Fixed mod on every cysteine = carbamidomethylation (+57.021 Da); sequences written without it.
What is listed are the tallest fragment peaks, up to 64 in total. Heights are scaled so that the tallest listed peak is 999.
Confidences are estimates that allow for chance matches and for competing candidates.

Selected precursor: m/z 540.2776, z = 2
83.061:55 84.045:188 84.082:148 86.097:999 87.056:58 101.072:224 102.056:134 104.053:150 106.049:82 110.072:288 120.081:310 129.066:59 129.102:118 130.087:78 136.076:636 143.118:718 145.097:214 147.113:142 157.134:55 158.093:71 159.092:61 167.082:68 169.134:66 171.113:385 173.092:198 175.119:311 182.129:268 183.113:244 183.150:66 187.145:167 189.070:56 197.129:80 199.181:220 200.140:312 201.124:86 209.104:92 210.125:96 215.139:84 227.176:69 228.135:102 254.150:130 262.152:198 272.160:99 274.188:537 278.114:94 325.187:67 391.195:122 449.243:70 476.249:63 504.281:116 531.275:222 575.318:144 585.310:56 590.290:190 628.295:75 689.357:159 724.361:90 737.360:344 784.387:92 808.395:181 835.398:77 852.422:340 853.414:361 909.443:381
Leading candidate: QVYNALESR - 0.99
Modifications: none
Formula: C46H74N14O16
Calculated monoisotopic mass: 1078.5407 Da
Backbone bonds with an ion: 8 of 8
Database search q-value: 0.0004
Order not fixed by the main ion series: none
Fragment matches: 84.045 immonium E-H2O, 86.097 immonium L/I, 87.056 immonium N, 101.072 a1, 102.056 immonium E, 136.076 immonium Y, 158.093 y1-NH3, 175.119 y1, 200.140 a2, 210.125 b2-H2O, 228.135 b2, 262.152 y2, 391.195 b3, 476.249 y8^2+, 504.281 y4, 531.275 parent-H2O^2+, 575.318 y5, 689.357 b6, 835.398 y7-NH3, 852.422 y7
Likely also present: AVTAFNSDVR, charge 2, m/z 540.28; its peaks: 171.113 b2, 272.160 b3, 274.188 y2, 590.290 y5, 737.360 y6, 808.395 y7, 909.443 y8

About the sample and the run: Cleaved with trypsin. Fragmentation method: HCD.